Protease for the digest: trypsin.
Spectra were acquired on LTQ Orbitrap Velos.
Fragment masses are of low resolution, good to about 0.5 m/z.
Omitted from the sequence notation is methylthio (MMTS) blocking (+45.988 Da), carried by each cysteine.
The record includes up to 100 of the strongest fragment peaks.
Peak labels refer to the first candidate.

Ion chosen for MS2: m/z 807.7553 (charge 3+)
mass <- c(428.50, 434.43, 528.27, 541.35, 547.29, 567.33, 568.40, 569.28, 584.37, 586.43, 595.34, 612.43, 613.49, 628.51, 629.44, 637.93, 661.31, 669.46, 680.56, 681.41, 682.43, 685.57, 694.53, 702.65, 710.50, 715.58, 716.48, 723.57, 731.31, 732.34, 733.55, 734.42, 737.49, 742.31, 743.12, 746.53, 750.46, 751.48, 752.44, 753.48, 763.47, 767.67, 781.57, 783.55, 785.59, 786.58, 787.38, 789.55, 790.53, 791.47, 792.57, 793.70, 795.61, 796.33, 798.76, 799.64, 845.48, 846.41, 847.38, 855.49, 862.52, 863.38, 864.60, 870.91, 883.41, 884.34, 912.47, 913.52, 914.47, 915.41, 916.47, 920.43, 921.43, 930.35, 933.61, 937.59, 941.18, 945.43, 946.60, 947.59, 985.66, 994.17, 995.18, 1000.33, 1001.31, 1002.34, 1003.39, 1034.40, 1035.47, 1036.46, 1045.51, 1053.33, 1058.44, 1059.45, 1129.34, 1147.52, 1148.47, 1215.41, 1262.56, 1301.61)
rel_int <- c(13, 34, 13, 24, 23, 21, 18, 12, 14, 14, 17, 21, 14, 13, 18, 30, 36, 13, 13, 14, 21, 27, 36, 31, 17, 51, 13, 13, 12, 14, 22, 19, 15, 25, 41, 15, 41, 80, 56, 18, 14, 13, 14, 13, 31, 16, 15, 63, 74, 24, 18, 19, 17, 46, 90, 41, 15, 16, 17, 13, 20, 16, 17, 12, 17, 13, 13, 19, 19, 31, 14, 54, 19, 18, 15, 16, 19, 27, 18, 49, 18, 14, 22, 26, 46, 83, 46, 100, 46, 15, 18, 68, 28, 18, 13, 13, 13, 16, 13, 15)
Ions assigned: y4 = 434.43; y5 = 547.29; y6 = 710.50; y8 = 920.43; y9 = 1034.40; y10 = 1147.52; y11 = 1262.56; y12++ = 682.43; y13++ = 746.53; y17++ = 941.18; b5 = 541.35; b6 = 628.51; b7 = 715.58; b10 = 1058.44; b12++ = 637.93; b13++ = 694.53; b14++ = 751.48; b9-NH3 = 913.52; b7 isotope = 716.48; y8 isotope = 921.43; y9 isotope = 1035.47; b10 isotope = 1059.45
Likeliest peptide: GKIELSSSQQTDINLPYITADK 0.99
Modifications: none
Elemental formula: C105H173N27O38
Theoretical neutral mass: 2420.2435 Da
Precursor error: +0.2 ppm
Intensity explained: 27%
Neutral mass: 2420.244 Da